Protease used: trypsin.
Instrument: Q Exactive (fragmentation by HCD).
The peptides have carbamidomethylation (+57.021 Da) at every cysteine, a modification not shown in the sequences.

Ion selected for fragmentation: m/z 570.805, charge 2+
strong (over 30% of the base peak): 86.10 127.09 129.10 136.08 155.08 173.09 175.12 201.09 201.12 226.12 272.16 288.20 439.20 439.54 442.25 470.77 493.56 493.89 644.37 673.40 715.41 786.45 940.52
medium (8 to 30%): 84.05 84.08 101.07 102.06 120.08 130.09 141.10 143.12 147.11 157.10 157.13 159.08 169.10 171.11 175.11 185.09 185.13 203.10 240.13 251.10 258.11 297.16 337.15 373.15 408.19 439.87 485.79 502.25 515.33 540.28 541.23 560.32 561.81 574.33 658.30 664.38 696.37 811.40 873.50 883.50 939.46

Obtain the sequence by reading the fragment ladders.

The neutral mass is 1139.595 Da for the 2+ precursor at m/z 570.805.

For the y series, read from the C-terminus and start from water plus a proton (19.018):
y1 175.12: +156.10 = R
y2 288.20: +113.08 = L/I
y4 515.33: +227.13 = a mass that would fit A + R, or L/I + N, or Q + V
y5 644.37: +129.04 = E
y6 715.41: +71.04 = A
y7 786.45: +71.04 = A
y8 883.50: +97.05 = P
y9 940.52: +57.02 = G
From the final y ion to the full peptide (MH+): 200.08 = a mass that would fit A + E

The b ladder begins at 1.007 (a proton) and is read from the N-terminus:
b2 201.09: +200.08 = a mass that would fit A + E
b3 258.11: +57.02 = G

Result: <gap 200.08>GPAAE<gap 227.13>LR, incomplete where a mass is shown. Each L may be isoleucine.

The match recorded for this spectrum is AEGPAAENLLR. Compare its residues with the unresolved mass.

200.08 = AE (calculated 200.080)
227.13 = NL (calculated 227.127)
Whole peptide: calculated 1139.593 Da, measured 1139.595.

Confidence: secure
What each peak is: 84.05 [E-H2O immonium], 86.10 [L/I immonium], 102.06 [E immonium], 127.09 [int. GP-CO], 141.10 [int. PA-CO], 155.08 [int. GP], 169.10 [int. PA], 173.09 [a2], 175.12 [y1], 201.09 [b2], 226.12 [int. GPA], 240.13 [int. PAA], 258.11 [b3], 288.20 [y2], 297.16 [int. GPAA], 337.15 [b4-H2O], 408.19 [b5-H2O], 442.25 [y8^2+], 470.77 [y9^2+], 515.33 [y4], 644.37 [y5], 715.41 [y6], 786.45 [y7], 883.50 [y8], 940.52 [y9]